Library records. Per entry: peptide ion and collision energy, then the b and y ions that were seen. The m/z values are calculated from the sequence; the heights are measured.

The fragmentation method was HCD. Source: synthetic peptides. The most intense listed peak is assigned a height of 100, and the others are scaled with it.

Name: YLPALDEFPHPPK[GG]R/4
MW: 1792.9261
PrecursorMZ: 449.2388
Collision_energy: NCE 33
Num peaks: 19
175.119 3 y1
277.155 12 b2
306.185 13 y4²⁺
374.207 6 b3
374.714 13 y5²⁺
417.257 6 y2
423.241 19 y6²⁺
445.245 11 b4
496.775 4 y7²⁺
506.600 1 y12³⁺
514.310 10 y3
558.329 2 b5
561.296 6 y8²⁺
611.362 100 y4
618.810 13 y9²⁺
675.352 5 y10²⁺
710.870 5 y11²⁺
748.421 8 y5
845.474 12 y6

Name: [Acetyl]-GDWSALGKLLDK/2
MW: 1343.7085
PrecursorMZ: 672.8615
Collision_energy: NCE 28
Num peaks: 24
147.113 47 y1
215.066 7 b2
262.140 69 y2
375.224 30 y3
393.758 2 y7²⁺
401.146 63 b3
429.211 2 b8²⁺
429.276 7 y8²⁺
472.792 32 y9²⁺
488.178 35 b4
488.308 29 y4
559.215 28 b5
565.832 100 y10²⁺
616.403 14 y5
623.346 26 y11²⁺
672.299 12 b6
729.320 6 b7
786.508 60 y7
857.545 58 y8
944.578 78 y9
970.499 14 b9
1083.583 11 b10
1130.657 3 y10
1198.610 18 b11

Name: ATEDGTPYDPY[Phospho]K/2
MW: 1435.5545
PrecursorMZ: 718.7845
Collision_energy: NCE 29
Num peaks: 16
147.113 3 y1
173.092 12 b2
302.135 2 b3
390.142 2 y2
417.162 5 b4
431.673 7 y6²⁺
474.183 1 b5
487.195 75 y3
575.231 8 b6
602.222 13 y4
765.286 6 y5
862.338 100 y6
963.386 10 y7
1020.407 14 y8
1135.434 21 y9
1264.477 6 y10

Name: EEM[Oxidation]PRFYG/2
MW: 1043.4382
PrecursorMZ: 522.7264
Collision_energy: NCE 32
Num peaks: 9
239.103 7 y2
259.092 5 b2
393.684 2 y6²⁺
406.128 3 b3
542.272 6 y4
639.325 100 y5
659.282 3 b5
786.360 18 y6
806.350 5 b6

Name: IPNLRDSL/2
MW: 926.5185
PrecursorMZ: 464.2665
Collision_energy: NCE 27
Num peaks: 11
132.102 6 y1
211.144 2 b2
219.134 2 y2
325.187 1 b3
398.719 3 b7²⁺
407.725 100 y7²⁺
490.262 3 y4
603.346 7 y5
717.389 28 y6
796.431 2 b7
814.442 46 y7

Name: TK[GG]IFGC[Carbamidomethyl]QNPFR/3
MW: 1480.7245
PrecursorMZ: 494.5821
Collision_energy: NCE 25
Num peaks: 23
175.119 10 y1
210.124 15 y3²⁺
267.145 3 y4²⁺
322.187 6 y2
331.174 4 y5²⁺
344.193 15 b2
411.202 13 b6²⁺
419.240 100 y3
439.701 1 y7²⁺
457.277 16 b3
475.232 10 b7²⁺
513.235 4 y8²⁺
532.253 5 b8²⁺
533.283 58 y4
569.777 4 y9²⁺
604.345 16 b4
654.314 2 b10²⁺
661.342 47 y5
690.846 2 y10²⁺
821.397 18 b6
878.394 6 y7
949.456 11 b7
1063.499 4 b8

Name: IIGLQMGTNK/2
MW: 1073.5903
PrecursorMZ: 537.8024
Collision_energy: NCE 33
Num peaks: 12
147.113 18 y1
227.175 15 b2
261.156 7 y2
284.197 13 b3
362.203 5 y3
419.225 15 y4
481.260 2 y9²⁺
550.265 19 y5
678.324 15 y6
791.408 5 y7
848.429 100 y8
961.514 15 y9

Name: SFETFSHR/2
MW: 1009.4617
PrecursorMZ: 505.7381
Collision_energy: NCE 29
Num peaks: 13
175.119 14 y1
235.108 47 b2
312.178 7 y2
324.167 4 y5²⁺
364.150 10 b3
388.688 10 y6²⁺
399.210 23 y3
462.222 13 y7²⁺
465.198 3 b4
546.278 34 y4
647.326 74 y5
776.369 100 y6
923.437 2 y7

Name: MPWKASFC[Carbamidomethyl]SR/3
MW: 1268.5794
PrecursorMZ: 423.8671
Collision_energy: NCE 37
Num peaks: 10
175.119 30 y1
262.151 14 y2
422.182 34 y3
428.211 10 y7²⁺
521.250 2 y8²⁺
569.250 20 y4
656.282 40 y5
727.319 100 y6
855.414 55 y7
1041.493 13 y8

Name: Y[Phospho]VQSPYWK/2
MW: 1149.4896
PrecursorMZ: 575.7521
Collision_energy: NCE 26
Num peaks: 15
147.113 19 y1
297.158 4 y4²⁺
333.192 21 y2
343.105 40 b2
404.703 5 y6²⁺
454.237 4 y7²⁺
471.164 25 b3
496.255 8 y3
558.196 11 b4
593.308 56 y4
680.340 100 y5
808.399 83 y6
818.312 3 b6
907.467 5 y7
1004.391 3 b7

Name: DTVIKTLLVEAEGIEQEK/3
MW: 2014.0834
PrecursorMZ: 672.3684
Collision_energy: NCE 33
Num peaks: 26
147.113 6 y1
217.082 14 b2
276.155 11 y2
316.150 18 b3
404.214 16 y3
416.706 1 y7²⁺
429.234 12 b4
442.776 4 b8²⁺
492.310 3 b9²⁺
533.257 41 y4
556.832 4 b10²⁺
557.329 6 b5
646.341 15 y5
658.377 11 b6
703.362 100 y6
771.461 24 b7
793.935 3 y14²⁺
832.405 45 y7
884.545 48 b8
903.442 50 y8
983.614 21 b9
1032.484 32 y9
1112.656 7 b10
1131.553 8 y10
1183.693 1 b11
1244.637 2 y11

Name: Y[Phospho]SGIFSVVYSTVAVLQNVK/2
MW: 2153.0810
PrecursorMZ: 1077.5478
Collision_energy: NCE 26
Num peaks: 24
147.113 2 y1
246.181 2 y2
331.069 10 b2
360.224 14 y3
388.090 18 b3
488.283 21 y4
501.174 32 b4
601.367 55 y5
648.243 27 b5
700.435 19 y6
735.275 7 b6
771.472 42 y7
834.343 19 b7
870.541 16 y8
933.412 25 b8
971.588 23 y9
1058.620 62 y10
1096.475 11 b9
1183.507 2 b10
1221.684 100 y11
1320.752 86 y12
1419.821 15 y13
1506.853 31 y14
1653.921 22 y15